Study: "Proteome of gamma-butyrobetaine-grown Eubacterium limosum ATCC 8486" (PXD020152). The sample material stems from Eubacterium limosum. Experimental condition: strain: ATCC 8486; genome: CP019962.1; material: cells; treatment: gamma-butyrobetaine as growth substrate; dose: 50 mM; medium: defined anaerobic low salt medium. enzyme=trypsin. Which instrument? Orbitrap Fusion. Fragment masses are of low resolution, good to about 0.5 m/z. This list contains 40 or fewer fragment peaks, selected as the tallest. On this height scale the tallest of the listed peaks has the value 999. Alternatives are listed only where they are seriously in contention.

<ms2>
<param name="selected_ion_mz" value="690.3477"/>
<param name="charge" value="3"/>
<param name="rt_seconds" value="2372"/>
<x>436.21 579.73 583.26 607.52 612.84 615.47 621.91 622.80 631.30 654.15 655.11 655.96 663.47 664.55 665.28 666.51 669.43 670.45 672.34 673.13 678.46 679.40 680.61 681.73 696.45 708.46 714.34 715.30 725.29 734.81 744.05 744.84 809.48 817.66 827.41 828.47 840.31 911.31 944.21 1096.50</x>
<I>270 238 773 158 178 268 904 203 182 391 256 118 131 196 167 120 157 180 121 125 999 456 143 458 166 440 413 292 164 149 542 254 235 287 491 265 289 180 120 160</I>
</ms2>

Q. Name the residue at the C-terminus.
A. K, that is, lysine.

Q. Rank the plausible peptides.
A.
* LSSLEALLPYAADAAFC(cam)EK - 0.99

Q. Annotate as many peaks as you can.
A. 436.21 -> y3 | 579.73 -> b11++ | 583.26 -> y4 | 612.84 -> y11-H2O++ | 615.47 -> b12++ | 621.91 -> y11++ | 654.15 -> y5 | 669.43 -> y12-H2O++ | 673.13 -> b13++ | 678.46 -> y12++ | 708.46 -> b14++ | 714.34 -> b7 | 725.29 -> y6 | 734.81 -> y13++ or b15-H2O++ | 744.05 -> b15++ | 817.66 -> b16++ | 827.41 -> b8 | 828.47 -> b8 isotope | 840.31 -> y7 | 911.31 -> y8

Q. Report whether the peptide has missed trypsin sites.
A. There are none.

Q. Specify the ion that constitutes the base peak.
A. m/z 678.46 corresponds to y12++, i.e. the last 12 residues (LPYAADAAFCEK), charge 2+.

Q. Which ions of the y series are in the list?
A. y3, y4, y5, y6, y7, y8, y11 and y12.